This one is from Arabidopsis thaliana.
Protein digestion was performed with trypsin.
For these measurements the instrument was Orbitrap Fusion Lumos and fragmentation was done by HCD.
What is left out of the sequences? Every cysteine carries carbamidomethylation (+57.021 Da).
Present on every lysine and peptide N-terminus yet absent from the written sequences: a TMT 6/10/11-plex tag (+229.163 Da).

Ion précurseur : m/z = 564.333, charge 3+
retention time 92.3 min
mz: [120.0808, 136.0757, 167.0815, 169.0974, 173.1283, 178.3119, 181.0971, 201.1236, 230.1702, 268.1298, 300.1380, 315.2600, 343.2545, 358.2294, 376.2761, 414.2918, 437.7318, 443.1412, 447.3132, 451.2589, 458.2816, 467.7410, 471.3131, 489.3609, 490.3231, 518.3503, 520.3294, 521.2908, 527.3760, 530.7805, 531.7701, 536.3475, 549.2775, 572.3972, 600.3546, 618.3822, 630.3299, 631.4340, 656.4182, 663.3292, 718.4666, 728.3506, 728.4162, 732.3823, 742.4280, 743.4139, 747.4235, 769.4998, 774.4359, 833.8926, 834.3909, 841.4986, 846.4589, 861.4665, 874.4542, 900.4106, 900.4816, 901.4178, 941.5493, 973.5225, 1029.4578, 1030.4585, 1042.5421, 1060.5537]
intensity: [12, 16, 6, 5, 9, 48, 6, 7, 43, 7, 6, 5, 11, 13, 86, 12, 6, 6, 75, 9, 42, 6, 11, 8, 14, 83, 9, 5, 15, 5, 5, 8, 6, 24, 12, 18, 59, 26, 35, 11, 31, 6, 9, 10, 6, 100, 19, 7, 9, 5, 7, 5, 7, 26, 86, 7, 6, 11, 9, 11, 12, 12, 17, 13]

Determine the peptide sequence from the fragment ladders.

The precursor ion at m/z 564.333 carries charge 3+, so its neutral mass is 1689.977 Da.

y series | from C-terminus | start H2O + H+ (19.018):
y1 376.2761: +357.2583 = K(+229.16)
y2 447.3132: +71.0371 = A
y3 518.3503: +71.0371 = A
y4 631.4340: +113.0837 = L/I
y5 718.4666: +87.0326 = S
What remains between the final y ion and the whole peptide (MH+)? 972.52 = a stretch that the mass alone does not identify

b series, read from the N-terminus, beginning at a proton (1.007):
b 630.3299: +629.3226 = a stretch that the mass alone does not identify
b 743.4139: +113.0840 = L/I
b 874.4542: +131.0403 = M
b 973.5225: +99.0683 = V
b 1060.5537: +87.0312 = S

Putting the steps together: (629.3226 Da)LMVSLAAK. This is not a full sequence. Read L as L or I.

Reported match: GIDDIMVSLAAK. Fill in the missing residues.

629.3226 Da is [TMT6plex]-GIDD, whose residues add up to 629.322.
Peptide mass: 1689.974 Da (calculated).

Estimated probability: 99%
Explained peaks: 376.28 [y1], 447.31 [y2], 518.35 [y3], 631.43 [y4], 718.47 [y5], 630.33 [b4], 743.41 [b5], 874.45 [b6], 973.52 [b7], 1060.55 [b8], 1042.54 [b8-H2O], 846.46 [a6], 173.13 [int SL-CO], 201.12 [int SL], 230.17 [intact tag]